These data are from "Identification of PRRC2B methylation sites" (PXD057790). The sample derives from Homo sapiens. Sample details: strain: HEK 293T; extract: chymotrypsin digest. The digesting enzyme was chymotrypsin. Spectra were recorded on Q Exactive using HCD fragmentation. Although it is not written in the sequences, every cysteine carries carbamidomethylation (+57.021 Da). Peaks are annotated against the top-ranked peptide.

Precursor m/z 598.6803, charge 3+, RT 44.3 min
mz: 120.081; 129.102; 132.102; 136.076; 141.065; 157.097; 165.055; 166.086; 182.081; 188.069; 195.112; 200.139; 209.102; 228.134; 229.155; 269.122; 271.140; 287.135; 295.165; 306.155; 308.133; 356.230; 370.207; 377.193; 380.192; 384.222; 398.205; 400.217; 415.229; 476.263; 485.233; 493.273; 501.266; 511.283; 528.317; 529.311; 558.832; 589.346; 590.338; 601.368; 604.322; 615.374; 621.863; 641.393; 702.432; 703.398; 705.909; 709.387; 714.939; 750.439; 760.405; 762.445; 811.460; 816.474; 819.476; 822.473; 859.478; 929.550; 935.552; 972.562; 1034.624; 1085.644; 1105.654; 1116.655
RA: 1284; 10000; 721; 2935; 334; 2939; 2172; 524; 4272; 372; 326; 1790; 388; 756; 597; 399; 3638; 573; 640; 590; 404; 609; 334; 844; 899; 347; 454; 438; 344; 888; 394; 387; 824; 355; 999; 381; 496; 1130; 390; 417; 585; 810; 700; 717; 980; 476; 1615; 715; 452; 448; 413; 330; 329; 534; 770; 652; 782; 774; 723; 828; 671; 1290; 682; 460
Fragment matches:
y1	182.081
y2	295.165
y6	709.387
y7	822.473
y8	935.552
y9	1034.624
y10	1105.654
y11^2	621.863
y13^2	705.909
y14^2	762.445
y15^2	819.476
b2	157.097
b3	271.140
b4	384.222
b8	760.405
b9	859.478
b10	972.562
b11	1085.644
b15^2	750.439
a2	129.102
a4	356.230
NL-CO internal	200.139
AH internal	209.102
NL internal	228.134
GTQ-H2O internal	269.122
GTQ internal	287.135
PAH internal	306.155
PAHA internal	377.193
GTQI internal	400.217
KGTQ internal	415.229
PAHAV internal	476.263
PAHAVI internal	589.346
imm Y	136.076
Possible sequences:
  GVNLPAHAVIIKGTQIY: 0.99
Modifications: none
Calculated monoisotopic mass: 1793.0200 Da
Matched intensity: 70%
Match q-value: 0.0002
Protein: Activating signal cointegrator 1 complex subunit 3 (ASCC3, Q8N3C0)
Taxon: Homo sapiens
Neutral mass: 1793.019 Da
Order taken from the database: G1-V2, P5-A6, K12-Q15